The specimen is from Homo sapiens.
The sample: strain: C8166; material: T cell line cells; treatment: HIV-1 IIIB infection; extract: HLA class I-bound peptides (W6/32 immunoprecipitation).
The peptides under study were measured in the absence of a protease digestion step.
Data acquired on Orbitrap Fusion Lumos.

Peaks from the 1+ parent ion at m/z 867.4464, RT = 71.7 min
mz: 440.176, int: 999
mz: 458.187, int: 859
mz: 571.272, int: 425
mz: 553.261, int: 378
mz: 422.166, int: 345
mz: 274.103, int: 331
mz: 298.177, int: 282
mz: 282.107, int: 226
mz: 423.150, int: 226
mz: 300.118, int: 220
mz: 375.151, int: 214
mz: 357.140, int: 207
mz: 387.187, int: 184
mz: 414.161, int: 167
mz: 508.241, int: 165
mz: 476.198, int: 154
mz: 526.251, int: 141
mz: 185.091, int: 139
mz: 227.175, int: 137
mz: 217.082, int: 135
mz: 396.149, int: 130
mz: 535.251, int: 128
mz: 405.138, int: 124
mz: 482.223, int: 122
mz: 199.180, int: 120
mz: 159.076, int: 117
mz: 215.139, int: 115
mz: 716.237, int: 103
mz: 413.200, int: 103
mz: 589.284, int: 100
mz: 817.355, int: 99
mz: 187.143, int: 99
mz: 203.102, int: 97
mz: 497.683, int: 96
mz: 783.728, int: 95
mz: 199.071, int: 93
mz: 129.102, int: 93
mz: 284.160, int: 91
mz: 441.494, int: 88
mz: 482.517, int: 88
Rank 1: SADTTILF [confident]
Mods: none; Chemical formula: C39H62N8O14; Calculated monoisotopic mass: 866.4385 Da; Intensity explained: 30%; Backbone bonds with an ion: 5 of 7; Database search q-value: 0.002; Protein match: Translocon-associated protein subunit alpha (SSR1, P43307); Residues: 82-89
Labelled peaks: b_2 = 159.08; b_3 = 274.10; b_4 = 375.15; b_5 = 476.20; b_6 = 589.28; b_4-H2O = 357.14; b_5-H2O = 458.19; b_6-H2O = 571.27